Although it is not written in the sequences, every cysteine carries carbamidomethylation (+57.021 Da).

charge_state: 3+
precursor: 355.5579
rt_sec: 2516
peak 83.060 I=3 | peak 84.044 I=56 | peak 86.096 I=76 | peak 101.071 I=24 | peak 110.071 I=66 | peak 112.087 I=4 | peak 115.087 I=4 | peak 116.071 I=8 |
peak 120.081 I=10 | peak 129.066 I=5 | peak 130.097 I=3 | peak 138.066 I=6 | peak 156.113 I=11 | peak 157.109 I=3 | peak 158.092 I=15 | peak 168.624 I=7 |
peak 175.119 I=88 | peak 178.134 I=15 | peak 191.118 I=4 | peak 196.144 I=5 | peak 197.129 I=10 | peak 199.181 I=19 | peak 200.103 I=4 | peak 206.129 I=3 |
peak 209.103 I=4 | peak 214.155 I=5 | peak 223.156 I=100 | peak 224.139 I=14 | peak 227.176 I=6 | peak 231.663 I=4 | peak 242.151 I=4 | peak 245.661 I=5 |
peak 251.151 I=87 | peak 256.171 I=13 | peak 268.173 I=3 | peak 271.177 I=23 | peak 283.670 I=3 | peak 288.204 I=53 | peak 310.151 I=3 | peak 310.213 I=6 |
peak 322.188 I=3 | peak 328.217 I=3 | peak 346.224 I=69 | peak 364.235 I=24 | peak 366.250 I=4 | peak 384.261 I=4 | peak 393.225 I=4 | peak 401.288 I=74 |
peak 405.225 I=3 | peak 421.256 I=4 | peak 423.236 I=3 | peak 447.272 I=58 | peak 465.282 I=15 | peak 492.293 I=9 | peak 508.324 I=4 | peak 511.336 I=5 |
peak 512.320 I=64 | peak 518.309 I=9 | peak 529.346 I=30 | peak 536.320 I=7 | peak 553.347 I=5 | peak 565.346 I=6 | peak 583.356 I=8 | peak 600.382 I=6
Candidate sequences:
* HLLTAQLIR (confidence 0.50)
* HILTAQLIR (confidence 0.50)
Leucine and isoleucine cannot be told apart here.
Fragment ions for the leading candidate: [(223.156, "a2"), (175.119, "y1"), (251.151, "b2"), (86.096, "imm. L/I"), (401.288, "y3"), (346.224, "b3-H2O"), (110.071, "imm. H"), (512.320, "y4-NH3"), (447.272, "b4-H2O"), (84.044, "imm. Q-NH3"), (288.204, "y2"), (529.346, "y4"), (364.235, "b3"), (101.071, "imm. Q"), (271.177, "y2-NH3"), (199.181, "internal LL-CO"), (465.282, "b4"), (158.092, "y1-NH3"), (224.139, "b4-H2O^2"), (518.309, "b5-H2O"), (583.356, "y5-NH3"), (536.320, "b5"), (227.176, "internal LL"), (600.382, "y5"), (214.155, "internal QL-CO"), (511.336, "y4-H2O"), (384.261, "y3-NH3"), (200.103, "internal AQ"), (112.087, "imm. R-NH3"), (508.324, "a5"), (242.151, "internal QL"), (157.109, "y1-H2O")]

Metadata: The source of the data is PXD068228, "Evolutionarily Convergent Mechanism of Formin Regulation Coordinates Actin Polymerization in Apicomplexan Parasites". The material is from Toxoplasma gondii ME49. Recorded for this sample: strain: ME49; extract: in-gel tryptic digest. Protease: trypsin. What were the spectra measured on? Orbitrap Eclipse.